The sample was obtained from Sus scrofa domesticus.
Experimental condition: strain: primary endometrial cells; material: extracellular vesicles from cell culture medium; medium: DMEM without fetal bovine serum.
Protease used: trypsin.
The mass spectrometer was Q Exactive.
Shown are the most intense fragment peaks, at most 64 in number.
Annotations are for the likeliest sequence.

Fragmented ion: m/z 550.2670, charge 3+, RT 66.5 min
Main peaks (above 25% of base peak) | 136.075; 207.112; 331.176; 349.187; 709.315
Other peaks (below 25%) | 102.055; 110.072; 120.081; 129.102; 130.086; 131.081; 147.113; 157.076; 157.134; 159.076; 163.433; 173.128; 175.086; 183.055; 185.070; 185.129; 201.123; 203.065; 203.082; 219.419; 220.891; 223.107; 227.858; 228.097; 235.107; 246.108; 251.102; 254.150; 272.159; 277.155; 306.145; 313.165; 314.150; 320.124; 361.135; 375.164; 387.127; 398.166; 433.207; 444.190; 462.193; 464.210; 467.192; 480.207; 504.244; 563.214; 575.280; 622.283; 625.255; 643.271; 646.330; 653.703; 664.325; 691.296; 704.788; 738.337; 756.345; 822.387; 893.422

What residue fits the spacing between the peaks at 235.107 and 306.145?
The peaks are 71.038 apart, matching alanine (A) with residue mass 71.037.

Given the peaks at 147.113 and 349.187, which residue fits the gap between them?
Taking the difference yields 202.074, in agreement with tryptophan (W) with oxidation, residue mass 202.074.

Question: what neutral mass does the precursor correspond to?
With 1.00728 as the proton mass, (m/z − 1.00728) × 3 = 1647.779 Da.

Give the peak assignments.
129.102 y_1-H2O, 130.086 y_1-NH3, 131.081 int(AS-CO), 136.075 Y immonium, 147.113 y_1, 157.134 int(LA-CO), 159.076 int(AS), 173.128 int(LS-CO), 185.129 int(LA), 201.123 int(LS), 203.065 int(SD), 207.112 a_2, 223.107 int(SY-CO), 228.097 int(ASS-H2O), 235.107 b_2, 246.108 int(ASS), 251.102 int(SY), 254.150 int(ALS-H2O), 272.159 int(ALS), 277.155 int(YL), 306.145 b_3, 331.176 y_2-H2O, 349.187 y_2, 361.135 int(SASD), 375.164 b_4-H2O, 462.193 b_5-H2O, 464.210 y_3, 480.207 b_5, 622.283 y_5, 625.255 b_6-H2O, 643.271 b_6, 691.296 y_6-H2O, 709.315 y_6, 738.337 b_7-H2O, 756.345 b_7

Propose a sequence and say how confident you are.
1. YAASSYLALSASDW[Oxidation]K	good, 90%

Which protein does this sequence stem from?
Ig lambda chain C region (P01846), residues 65 to 79; number of other genes with the same peptide: 12.